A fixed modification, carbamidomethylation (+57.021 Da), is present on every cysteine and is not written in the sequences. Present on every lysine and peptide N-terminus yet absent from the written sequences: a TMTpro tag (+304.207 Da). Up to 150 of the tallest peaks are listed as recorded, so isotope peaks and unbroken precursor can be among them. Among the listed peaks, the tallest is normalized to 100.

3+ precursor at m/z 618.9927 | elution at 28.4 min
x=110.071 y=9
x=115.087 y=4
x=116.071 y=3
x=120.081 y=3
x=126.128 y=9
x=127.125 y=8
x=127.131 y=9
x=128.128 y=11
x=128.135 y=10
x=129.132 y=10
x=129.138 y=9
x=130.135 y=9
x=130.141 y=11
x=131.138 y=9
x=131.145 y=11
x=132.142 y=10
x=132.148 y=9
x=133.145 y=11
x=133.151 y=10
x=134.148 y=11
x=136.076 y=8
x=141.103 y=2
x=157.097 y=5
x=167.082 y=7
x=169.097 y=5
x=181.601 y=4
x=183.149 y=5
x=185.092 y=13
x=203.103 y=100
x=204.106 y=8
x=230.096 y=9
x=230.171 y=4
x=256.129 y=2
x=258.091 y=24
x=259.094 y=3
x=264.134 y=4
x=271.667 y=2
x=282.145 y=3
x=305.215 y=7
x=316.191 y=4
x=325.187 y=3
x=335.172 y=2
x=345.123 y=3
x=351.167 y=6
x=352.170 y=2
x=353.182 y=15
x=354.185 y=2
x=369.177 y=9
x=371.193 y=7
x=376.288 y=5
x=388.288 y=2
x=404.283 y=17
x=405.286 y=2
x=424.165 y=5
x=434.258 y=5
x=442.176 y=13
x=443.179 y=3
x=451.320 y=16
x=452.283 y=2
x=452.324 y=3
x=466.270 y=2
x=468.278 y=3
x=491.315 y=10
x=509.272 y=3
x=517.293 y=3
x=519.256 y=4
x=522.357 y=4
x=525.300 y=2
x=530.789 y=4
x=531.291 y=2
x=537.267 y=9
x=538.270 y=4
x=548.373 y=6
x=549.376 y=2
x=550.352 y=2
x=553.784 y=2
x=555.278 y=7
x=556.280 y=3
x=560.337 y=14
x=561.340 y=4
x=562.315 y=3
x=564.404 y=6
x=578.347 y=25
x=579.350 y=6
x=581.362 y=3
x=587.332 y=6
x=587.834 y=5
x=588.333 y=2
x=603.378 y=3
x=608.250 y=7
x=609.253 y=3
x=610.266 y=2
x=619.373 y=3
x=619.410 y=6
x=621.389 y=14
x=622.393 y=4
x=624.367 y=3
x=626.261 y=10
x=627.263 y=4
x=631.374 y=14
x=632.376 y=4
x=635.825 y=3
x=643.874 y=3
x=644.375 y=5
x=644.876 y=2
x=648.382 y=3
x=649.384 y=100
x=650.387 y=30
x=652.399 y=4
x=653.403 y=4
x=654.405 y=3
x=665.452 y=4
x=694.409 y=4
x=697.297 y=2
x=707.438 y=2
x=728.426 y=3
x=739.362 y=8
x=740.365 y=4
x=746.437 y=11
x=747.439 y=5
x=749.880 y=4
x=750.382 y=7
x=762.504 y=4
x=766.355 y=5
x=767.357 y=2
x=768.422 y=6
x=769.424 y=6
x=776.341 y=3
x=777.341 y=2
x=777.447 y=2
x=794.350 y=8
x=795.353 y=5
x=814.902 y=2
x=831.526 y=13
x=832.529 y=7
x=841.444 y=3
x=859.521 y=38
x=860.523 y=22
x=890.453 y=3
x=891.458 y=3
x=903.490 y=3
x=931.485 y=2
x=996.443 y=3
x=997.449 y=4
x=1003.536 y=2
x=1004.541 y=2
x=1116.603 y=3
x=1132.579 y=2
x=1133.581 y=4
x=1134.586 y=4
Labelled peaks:
649.384  b4
203.103  y2
859.521  b6
650.387  b4 isotope
578.347  b3
258.091  int(PC)
860.523  b6 isotope
404.283  b1
353.182  y4-H2O
621.389  a4
560.337  b3-H2O
631.374  b4-H2O
185.092  y2-H2O
442.176  int(PCPS)
831.526  a6
134.148  reporter
131.145  reporter
746.437  b5
130.141  reporter
133.145  reporter
128.128  reporter
128.135  reporter
132.142  reporter
491.315  b2
626.261  int(PCPSPS)
133.151  reporter
129.132  reporter
131.138  reporter
129.138  reporter
230.096  int(PC-CO)
369.177  int(PSPS)
130.135  reporter
537.267  y6-H2O
127.131  reporter
132.148  reporter
126.128  reporter
204.106  y2 isotope
127.125  reporter
739.362  y8
832.529  a6 isotope
305.215  tag ion
555.278  y6
371.193  y4
579.350  b3 isotope
747.439  b5 isotope
169.097  int(AP)
376.288  a1
264.134  int(PSP-H2O)
622.393  a4 isotope
538.270  y6-H2O isotope
627.263  int(PCPSPS) isotope
561.340  b3-H2O isotope
632.376  b4-H2O isotope
740.365  y8 isotope
282.145  int(PSP)
345.123  int(CPS)
556.280  y6 isotope
443.179  int(PCPS) isotope
728.426  b5-H2O
1116.603  b8
259.094  int(PC) isotope
996.443  y10
141.103  int(AP-CO)
405.286  b1 isotope
354.185  y4-H2O isotope
550.352  a3
256.129  y3-H2O
Potential peptides:
1. VSSAPIPCPSPSPAPS [0.99]
Modifications: only the fixed ones; Molecular formula: C75[13C]7H132N18[15N]2O26S; Theoretical neutral mass: 1853.9518 Da; Error: +2.4 ppm; Protein match: BAG family molecular chaperone regulator 3 (Bag3, Q9JLV1); Neutral mass: 1853.956 Da; Stretches of unproven order: P7-C8, P9-S10, P11-S12, P13-A14, P15-S16

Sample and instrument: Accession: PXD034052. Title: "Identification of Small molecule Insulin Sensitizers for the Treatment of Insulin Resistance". Sampled organism(s): Mus musculus. The study develops a luminescence-based high-throughput assay for GLUT4 translocation and identifies a small-molecule insulin sensitizer that acts through Unc119 proteins, independently of PPAR. Proteomics samples were TMTpro 16-plex labelled, pooled and fractionated, so each run holds a mix of conditions. Conditions of this sample: multiplex: pooled TMTpro-16plex channels of mixed experimental conditions. Digestion protease: trypsin. The mass spectrometer used was Orbitrap Eclipse, with HCD as the fragmentation method.